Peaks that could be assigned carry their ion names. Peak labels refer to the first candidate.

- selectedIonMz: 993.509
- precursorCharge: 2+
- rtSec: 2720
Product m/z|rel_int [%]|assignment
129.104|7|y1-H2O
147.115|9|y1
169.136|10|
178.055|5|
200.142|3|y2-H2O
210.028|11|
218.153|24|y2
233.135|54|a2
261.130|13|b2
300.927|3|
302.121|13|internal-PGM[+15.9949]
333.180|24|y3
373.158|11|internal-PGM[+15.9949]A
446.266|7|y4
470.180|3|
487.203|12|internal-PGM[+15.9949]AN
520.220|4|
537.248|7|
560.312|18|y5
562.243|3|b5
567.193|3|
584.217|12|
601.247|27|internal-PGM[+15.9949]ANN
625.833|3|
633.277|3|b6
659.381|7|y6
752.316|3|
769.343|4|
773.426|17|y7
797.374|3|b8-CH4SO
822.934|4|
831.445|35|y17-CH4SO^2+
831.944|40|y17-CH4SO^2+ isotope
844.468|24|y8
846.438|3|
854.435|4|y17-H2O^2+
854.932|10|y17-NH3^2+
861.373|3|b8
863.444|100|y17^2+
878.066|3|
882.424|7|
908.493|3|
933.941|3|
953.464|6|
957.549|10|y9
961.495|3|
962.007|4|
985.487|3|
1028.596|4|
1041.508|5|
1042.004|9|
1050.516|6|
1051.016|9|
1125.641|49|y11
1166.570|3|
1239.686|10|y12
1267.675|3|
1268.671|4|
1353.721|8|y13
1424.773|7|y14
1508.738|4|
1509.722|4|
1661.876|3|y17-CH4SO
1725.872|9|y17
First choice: M[+15.9949]IPGM[+15.9949]ANNPALANVNIDAK - 99%
Mods: oxidation on M1 and oxidation on M5 | Elemental formula: C83H140N24O28S2 | Backbone bonds with an ion: 14 of 18 | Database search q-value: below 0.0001

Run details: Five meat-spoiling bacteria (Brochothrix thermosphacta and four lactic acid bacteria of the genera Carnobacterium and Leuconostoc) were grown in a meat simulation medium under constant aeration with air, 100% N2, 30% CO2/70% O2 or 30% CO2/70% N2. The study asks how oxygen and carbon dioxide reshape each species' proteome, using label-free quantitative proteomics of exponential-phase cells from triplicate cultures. Experimental condition: material: bacterial cells; medium: meat simulation medium; time: exponential growth phase. The digestion used trypsin. Instrument used: Q Exactive HF-X. Fragmentation used: HCD.